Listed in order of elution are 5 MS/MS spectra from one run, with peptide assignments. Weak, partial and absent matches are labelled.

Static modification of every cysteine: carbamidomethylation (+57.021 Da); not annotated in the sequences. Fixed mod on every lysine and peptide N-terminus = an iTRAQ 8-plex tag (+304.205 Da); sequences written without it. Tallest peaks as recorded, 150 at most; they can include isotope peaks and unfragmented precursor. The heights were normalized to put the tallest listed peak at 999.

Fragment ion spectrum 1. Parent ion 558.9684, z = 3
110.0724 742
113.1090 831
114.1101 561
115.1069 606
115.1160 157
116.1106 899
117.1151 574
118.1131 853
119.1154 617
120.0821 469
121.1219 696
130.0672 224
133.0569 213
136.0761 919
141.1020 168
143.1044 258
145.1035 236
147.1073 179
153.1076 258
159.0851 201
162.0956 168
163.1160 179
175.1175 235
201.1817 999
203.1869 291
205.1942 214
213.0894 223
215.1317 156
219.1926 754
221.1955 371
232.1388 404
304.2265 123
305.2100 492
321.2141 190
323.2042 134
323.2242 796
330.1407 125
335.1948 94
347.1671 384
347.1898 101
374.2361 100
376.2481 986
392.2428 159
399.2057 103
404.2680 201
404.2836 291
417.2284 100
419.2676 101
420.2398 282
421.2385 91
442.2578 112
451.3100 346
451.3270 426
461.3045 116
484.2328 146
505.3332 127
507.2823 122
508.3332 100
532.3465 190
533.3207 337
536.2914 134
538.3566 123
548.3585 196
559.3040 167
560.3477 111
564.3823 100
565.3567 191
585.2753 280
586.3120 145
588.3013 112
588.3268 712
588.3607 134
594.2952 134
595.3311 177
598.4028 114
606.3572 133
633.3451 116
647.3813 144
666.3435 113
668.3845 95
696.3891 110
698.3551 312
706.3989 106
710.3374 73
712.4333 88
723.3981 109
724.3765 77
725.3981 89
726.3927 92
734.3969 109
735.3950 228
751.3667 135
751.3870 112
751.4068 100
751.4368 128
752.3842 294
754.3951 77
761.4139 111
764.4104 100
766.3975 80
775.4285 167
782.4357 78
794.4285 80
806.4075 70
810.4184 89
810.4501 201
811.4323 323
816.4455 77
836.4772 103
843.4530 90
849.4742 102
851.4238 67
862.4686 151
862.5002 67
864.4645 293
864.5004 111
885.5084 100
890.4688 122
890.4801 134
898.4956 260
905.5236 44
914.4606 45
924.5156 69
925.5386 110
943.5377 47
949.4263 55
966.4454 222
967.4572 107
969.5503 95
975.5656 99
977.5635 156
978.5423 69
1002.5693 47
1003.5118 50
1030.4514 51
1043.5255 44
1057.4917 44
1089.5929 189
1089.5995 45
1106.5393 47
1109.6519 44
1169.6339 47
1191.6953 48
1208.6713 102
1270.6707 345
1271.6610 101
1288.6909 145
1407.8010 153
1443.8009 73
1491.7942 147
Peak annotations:
mz,ion
175.1175,y1 +R
232.1388,y2 +G
347.1671,y3 +N[Deamidated]
484.2328,y4 +H
585.2753,y5 +T
698.3551,y6 +L
811.4323,y7 +L
924.5156,y8 +L
376.2481,b1 +A
588.3268,b3 +PD
751.3870,b4 +Y
864.4645,b5 +L
977.5635,b6 +L
1191.6953,b8 +LT
1443.8009,b10 +HN[Deamidated]
330.1407,y3-NH3
723.3981,a4
836.4772,a5
110.0724,H immonium
136.0761,Y immonium
305.2100,whole tag
113.1090,reporter
114.1101,reporter
115.1069,reporter
115.1160,reporter
116.1106,reporter
117.1151,reporter
118.1131,reporter
119.1154,reporter
121.1219,reporter
Match: APDYLLLTHN[Deamidated]GR (firm)
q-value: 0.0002 | Order taken from the database: P2-D3

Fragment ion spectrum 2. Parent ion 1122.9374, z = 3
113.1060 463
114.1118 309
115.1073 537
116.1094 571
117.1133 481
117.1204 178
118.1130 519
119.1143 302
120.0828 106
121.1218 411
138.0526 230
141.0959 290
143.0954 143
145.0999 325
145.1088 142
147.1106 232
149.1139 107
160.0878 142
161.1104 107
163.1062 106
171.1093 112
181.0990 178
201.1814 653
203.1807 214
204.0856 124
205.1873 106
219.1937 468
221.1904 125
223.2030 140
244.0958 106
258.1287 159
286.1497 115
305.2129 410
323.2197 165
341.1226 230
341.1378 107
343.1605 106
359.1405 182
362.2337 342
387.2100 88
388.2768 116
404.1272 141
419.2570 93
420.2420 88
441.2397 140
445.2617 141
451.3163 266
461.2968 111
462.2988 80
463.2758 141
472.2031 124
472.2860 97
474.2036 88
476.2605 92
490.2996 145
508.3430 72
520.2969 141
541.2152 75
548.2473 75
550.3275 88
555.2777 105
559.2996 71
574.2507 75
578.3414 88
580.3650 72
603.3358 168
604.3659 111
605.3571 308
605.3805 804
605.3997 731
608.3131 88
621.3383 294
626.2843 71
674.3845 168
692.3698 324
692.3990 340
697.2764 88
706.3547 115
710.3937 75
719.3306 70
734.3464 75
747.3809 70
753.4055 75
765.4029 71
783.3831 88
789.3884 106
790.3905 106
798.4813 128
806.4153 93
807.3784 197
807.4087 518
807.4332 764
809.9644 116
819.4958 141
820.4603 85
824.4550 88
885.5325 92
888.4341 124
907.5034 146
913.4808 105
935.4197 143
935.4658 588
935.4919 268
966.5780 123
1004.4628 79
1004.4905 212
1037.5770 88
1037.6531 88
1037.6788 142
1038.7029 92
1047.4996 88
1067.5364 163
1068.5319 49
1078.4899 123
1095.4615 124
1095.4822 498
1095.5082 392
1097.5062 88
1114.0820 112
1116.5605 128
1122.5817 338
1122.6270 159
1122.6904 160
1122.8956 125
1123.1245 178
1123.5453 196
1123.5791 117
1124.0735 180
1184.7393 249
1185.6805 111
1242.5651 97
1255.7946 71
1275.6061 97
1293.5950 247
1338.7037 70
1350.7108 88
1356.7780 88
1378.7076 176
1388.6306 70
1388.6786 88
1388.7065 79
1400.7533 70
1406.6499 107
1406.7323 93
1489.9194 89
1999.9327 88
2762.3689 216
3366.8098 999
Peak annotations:
mz,ion
451.3163,y1 +K
508.3430,y2 +G
605.3997,y3 +P
1037.6788,y4 +K
1184.7393,y5 +F
1255.7946,y6 +A
1489.9194,y8 +SF
809.9644,y9++ +E
1037.5770,y14++
362.2337,b1 +G
463.2758,b2 +T
520.2969,b3 +G
621.3383,b4 +T
692.3990,b5 +A
807.4087,b6 +N[Deamidated]
935.4658,b7 +Q
1095.5082,b8 +C
1293.5950,b10 +PT
1406.6499,b11 +I
2762.3689,b21
907.5034,y12-H2O++
445.2617,b2-H2O
603.3358,b4-H2O
674.3845,b5-H2O
789.3884,b6-H2O
1078.4899,b8-NH3
1275.6061,b10-H2O
1388.6786,b11-H2O
343.1605,internal EGGV
305.2129,whole tag
113.1060,reporter
114.1118,reporter
115.1073,reporter
116.1094,reporter
117.1133,reporter
117.1204,reporter
118.1130,reporter
119.1143,reporter
121.1218,reporter
790.3905,b6-H2O M+1
Match: GTGTAN[Deamidated]QCPTIEGGVESFAFKPGK (firm)
Order taken from the database: P9-T10, E12-V15, S17-F18

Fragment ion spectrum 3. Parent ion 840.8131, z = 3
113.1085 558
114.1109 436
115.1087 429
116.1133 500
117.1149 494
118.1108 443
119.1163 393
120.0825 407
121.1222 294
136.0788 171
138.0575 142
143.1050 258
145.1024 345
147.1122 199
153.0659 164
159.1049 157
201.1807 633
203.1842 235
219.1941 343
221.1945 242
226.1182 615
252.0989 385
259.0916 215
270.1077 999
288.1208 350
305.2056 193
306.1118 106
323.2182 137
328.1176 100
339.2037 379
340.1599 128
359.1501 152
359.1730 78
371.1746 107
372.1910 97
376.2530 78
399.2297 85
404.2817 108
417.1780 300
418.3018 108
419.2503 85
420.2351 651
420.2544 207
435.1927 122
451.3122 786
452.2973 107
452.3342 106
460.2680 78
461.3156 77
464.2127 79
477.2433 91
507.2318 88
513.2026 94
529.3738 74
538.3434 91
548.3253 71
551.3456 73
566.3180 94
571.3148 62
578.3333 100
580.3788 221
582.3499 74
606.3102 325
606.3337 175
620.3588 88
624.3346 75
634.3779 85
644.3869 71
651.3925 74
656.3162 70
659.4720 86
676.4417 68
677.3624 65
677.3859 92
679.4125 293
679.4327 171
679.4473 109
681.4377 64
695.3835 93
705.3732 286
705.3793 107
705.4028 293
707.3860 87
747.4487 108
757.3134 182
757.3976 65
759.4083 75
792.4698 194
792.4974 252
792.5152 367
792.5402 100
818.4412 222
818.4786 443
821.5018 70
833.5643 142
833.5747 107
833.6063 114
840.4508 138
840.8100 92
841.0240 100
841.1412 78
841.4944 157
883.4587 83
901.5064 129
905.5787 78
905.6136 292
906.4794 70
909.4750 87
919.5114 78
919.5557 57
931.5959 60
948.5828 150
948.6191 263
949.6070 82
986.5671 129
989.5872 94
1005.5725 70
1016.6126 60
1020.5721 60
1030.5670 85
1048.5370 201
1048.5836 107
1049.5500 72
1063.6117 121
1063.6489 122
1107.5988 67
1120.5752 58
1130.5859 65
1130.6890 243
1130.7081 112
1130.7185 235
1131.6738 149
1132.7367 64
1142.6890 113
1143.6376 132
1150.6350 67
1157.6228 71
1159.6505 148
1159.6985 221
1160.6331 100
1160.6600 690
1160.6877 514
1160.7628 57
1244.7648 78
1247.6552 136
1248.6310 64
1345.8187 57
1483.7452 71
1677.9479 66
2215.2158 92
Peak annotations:
mz,ion
833.5747,y4
948.6191,y5 +D
1063.6489,y6 +N[Deamidated]
1160.6877,y7 +P
420.2351,b1 +D
606.3102,b2 +W
705.3793,b3 +V
818.4786,b4 +L
919.5114,b5 +T
1048.5370,b6 +E
1247.6552,b8 +QA
931.5959,y5-NH3
1142.6890,y7-H2O
1143.6376,y7-NH3
792.4698,y11-H2O++
901.5064,b5-H2O
1030.5670,b6-H2O
578.3333,a2
677.3859,a3
840.8100,prec+++
113.1085,reporter
114.1109,reporter
115.1087,reporter
116.1133,reporter
117.1149,reporter
118.1108,reporter
119.1163,reporter
121.1222,reporter
841.1412,prec+++ M+1
Match: DWVLTEQALPN[Deamidated]DLLKR (good)
Order taken from the database: Q7-A8, L13-R16

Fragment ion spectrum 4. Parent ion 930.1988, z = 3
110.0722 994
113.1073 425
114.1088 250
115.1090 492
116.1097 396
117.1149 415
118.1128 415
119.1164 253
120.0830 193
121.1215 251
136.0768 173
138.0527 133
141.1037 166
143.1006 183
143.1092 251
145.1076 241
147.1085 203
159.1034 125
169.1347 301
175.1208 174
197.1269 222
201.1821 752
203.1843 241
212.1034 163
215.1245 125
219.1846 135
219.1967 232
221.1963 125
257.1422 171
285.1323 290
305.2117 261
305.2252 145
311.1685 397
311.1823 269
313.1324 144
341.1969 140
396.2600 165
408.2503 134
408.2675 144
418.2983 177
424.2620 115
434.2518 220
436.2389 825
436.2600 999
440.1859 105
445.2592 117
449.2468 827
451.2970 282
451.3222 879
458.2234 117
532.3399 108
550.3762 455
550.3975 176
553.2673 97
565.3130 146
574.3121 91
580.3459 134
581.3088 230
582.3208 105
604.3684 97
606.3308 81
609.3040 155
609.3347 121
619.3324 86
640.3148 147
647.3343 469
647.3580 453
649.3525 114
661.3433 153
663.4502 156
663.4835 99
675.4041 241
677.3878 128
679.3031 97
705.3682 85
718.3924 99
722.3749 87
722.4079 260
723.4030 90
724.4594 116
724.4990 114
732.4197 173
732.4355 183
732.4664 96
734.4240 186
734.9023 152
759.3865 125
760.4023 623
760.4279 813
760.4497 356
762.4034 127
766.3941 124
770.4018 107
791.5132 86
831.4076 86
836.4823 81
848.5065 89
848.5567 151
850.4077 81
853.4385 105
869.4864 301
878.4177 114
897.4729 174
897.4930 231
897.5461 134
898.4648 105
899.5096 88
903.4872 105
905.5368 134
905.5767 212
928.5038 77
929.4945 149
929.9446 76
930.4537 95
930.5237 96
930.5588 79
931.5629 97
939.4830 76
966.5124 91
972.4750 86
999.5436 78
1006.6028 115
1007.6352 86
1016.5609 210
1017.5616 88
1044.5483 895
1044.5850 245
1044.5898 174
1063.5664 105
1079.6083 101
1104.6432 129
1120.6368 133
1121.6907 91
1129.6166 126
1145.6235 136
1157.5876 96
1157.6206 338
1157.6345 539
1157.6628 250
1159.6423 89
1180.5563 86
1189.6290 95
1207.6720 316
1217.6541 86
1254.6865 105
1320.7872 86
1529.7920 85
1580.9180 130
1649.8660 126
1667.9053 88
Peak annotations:
mz,ion
451.3222,y1 +K
550.3762,y2 +V
663.4835,y3 +I
848.5567,y5 +GQ
905.5767,y6 +G
1006.6028,y7 +T
1207.6720,y9 +SN
1320.7872,y10 +I
436.2600,b1 +M
647.3580,b3 +PN
760.4279,b4 +I
897.4930,b5 +H
449.2468,b5++
1044.5483,b6 +F
1157.6345,b7 +L
1254.6865,b8 +P
677.3878,b9++ +V
734.9023,b10++ +N[Deamidated]
999.5436,b16++
1063.5664,b17++ +Q
619.3324,b8-NH3++
408.2503,a1
732.4355,a4
1016.5609,a6
110.0722,H immonium
305.2117,whole tag
113.1073,reporter
114.1088,reporter
115.1090,reporter
116.1097,reporter
117.1149,reporter
118.1128,reporter
119.1164,reporter
121.1215,reporter
1017.5616,a6 M+1
Match: MPNIHFLPVN[Deamidated]ISNTGGQIVK (good); else MPNIHFLPVNISNTGGQIVK isolated at M+1 (speculative)
Either deamidation, or the instrument picked a heavier isotope.
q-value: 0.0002 | Order taken from the database: P2-N3, S12-N13

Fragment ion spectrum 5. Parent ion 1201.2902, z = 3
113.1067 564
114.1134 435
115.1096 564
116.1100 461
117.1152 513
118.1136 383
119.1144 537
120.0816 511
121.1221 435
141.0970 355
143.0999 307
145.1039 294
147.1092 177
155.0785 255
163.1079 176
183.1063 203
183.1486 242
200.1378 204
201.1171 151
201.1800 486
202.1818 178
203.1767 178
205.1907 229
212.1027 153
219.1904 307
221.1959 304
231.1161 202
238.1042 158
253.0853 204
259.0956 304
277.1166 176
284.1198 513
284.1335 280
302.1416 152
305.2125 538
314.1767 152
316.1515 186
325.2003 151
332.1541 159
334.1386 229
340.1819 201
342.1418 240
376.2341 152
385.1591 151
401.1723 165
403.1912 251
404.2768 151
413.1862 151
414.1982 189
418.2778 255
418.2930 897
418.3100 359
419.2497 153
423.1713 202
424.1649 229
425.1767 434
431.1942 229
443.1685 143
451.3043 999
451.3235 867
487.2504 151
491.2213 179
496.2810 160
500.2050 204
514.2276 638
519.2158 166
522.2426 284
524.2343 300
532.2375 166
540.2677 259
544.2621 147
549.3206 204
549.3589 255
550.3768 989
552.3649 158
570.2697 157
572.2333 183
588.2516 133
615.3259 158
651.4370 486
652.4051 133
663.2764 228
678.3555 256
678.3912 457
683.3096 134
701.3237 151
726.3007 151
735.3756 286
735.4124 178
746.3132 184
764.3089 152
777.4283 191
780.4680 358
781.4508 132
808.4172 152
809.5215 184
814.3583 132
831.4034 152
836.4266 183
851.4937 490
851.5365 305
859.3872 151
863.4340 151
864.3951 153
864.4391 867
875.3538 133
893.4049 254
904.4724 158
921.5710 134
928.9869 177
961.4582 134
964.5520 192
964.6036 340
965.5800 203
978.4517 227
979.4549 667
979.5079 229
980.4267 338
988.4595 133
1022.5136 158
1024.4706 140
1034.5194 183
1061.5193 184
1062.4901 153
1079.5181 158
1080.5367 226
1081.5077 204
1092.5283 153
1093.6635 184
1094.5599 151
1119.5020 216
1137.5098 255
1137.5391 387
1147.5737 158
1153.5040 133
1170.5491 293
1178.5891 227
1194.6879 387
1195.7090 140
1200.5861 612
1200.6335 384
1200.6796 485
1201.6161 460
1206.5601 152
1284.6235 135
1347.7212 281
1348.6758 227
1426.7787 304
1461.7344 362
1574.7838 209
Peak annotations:
mz,ion
451.3235,y1 +K
550.3768,y2 +V
651.4370,y3 +T
780.4680,y4 +E
964.6036,y6 +LA
1093.6635,y7 +E
1194.6879,y8 +T
1426.7787,y10 +TM
928.9869,y14++
418.2930,b1 +L
678.3912,b3 +ME
735.4124,b4 +G
864.4391,b5 +E
979.4549,b6 +N[Deamidated]
1080.5367,b7 +T
1137.5391,b8 +G
1461.7344,b11 +PIN
1574.7838,b12 +I
961.4582,b6-H2O
1062.4901,b7-H2O
334.1386,internal GEF
431.1942,internal PGEF
532.2375,internal PGEFT
305.2125,whole tag
113.1067,reporter
114.1134,reporter
115.1096,reporter
116.1100,reporter
117.1152,reporter
118.1136,reporter
119.1144,reporter
121.1221,reporter
Match: LMEGEN[Deamidated]TGPINIGNPGEFTMTELAETVK (fair); else LMEGENTGPIN[Deamidated]IGNPGEFTMTELAETVK (speculative)

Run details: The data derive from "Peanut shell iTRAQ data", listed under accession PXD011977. In terms of species, the sample is from Arachis hypogaea. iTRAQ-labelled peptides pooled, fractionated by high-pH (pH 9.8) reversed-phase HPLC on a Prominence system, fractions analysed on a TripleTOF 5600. Enzyme: trypsin. Spectra from TripleTOF 5600.